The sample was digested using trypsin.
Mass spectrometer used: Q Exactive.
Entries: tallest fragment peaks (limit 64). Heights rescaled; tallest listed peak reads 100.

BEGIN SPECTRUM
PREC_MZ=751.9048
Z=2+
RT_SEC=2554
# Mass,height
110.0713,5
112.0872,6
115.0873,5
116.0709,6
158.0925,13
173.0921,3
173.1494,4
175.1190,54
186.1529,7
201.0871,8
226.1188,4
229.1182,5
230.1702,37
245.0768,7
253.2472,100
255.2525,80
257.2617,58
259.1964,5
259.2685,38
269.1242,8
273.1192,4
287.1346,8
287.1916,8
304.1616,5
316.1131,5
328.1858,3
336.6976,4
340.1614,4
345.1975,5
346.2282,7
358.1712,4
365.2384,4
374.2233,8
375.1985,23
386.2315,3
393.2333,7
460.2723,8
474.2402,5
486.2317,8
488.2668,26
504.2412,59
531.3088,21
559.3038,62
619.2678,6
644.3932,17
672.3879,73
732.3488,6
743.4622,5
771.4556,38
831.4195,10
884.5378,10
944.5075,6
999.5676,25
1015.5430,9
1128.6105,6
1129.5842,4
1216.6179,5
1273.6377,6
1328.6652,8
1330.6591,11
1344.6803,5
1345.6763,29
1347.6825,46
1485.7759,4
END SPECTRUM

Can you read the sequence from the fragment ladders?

The neutral mass calculated from the precursor m/z 751.9048 and charge 2+ is 1501.795 Da.

Starting from water plus a proton (19.018), the y series reads from the C-terminus:
y1 175.1190: +156.1012 = R
y2 304.1616: +129.0426 = E
y3 375.1985: +71.0369 = A
y4 504.2412: +129.0427 = E
y5 619.2678: +115.0266 = D
y6 732.3488: +113.0810 = L/I
y7 831.4195: +99.0707 = V
y8 944.5075: +113.0880 = L/I
y9 1015.5430: +71.0355 = A
y10 1129.5842: +114.0412 = N
y11 1216.6179: +87.0337 = S
Step from the last y ion to MH+: 286.18 = G with the terminal +229.16

The b series goes from the N-terminus, and its starting value is a proton (1.007):
b1 287.1916: +286.1843 = G with the terminal +229.16
b2 374.2233: +87.0317 = S
b3 488.2668: +114.0435 = N
b4 559.3038: +71.0370 = A
b5 672.3879: +113.0841 = L/I
b6 771.4556: +99.0677 = V
b7 884.5378: +113.0822 = L/I
b8 999.5676: +115.0298 = D
b9 1128.6105: +129.0429 = E
Beyond the last b ion, up to the whole peptide (MH+, less water): 356.18 = residues left unassigned

The match is the peptide [TMT6plex]-GSNALVLDEAER. Its calculated mass is 1501.794 Da. Telling L from I takes more than these masses.

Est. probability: 0.99
Assigned peaks: b5 (672.39), b4 (559.30), y4 (504.24), y1 (175.12), b6 (771.46), cleaved tag (230.17), b3 (488.27), b8 (999.57), y3 (375.20), a4 (531.31), a5 (644.39), y1-NH3 (158.09), y7 (831.42), b7 (884.54), y9 (1015.54), int. EA (201.09), b1 (287.19), b2 (374.22), a3 (460.27), y4-H2O (486.23), y2-NH3 (287.13), a2 (346.23), int. DE (245.08), y6 (732.35), b9 (1128.61), y5 (619.27), Imm-R-NH3 (112.09), y8 (944.51), int. LD (229.12), a1 (259.20), y11 (1216.62), y2 (304.16), int. DEA (316.11), a6 (743.46), int. SNA (273.12), y10 (1129.58), y3-NH3 (358.17), int. VLD (328.19), int. EA-CO (173.09)